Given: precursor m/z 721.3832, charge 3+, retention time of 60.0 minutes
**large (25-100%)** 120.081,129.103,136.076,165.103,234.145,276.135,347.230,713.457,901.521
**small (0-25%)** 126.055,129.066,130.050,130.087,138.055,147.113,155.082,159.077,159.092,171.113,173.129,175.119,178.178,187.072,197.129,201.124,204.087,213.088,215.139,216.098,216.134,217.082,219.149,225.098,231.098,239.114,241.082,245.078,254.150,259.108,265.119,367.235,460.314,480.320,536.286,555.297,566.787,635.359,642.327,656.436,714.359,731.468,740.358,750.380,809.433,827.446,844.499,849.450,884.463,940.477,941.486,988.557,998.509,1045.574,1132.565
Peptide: FQLTHSLGGGTGSGMGTLLISK (prob. 0.50); FQLTHSLGGGTGSGMGTLLLSK (prob. 0.50)
I/L variants: identical fragment masses.
Assigned peaks for the first candidate:
immonium F	120.081
y1-H2O	129.103
y1-NH3	130.087
y1	147.113
internal-GT	159.077
internal-LG	171.113
internal-SL-CO	173.129
internal-LT-H2O	197.129
internal-SL	201.124
internal-LT	215.139
internal-GGT	216.098
y2-H2O	216.134
internal-HS	225.098
y2	234.145
internal-TH	239.114
b2-NH3	259.108
b2	276.135
y3	347.230
y4	460.314
y6-H2O	656.436
y7-H2O	713.457
b6	714.359
y7	731.468
b7-H2O	809.433
b7	827.446
y8-H2O	844.499
b8	884.463
y9-H2O	901.521
b9	941.486
y10-H2O	988.557
b10	998.509
y11-H2O	1045.574

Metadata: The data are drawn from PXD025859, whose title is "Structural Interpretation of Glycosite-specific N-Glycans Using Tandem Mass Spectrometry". The sample: organism: Mus musculus; material: brain; treatment: sialidase. The peptides come from proteins digested with trypsin. The mass spectrometer used was Orbitrap Fusion Lumos, with HCD as the fragmentation method.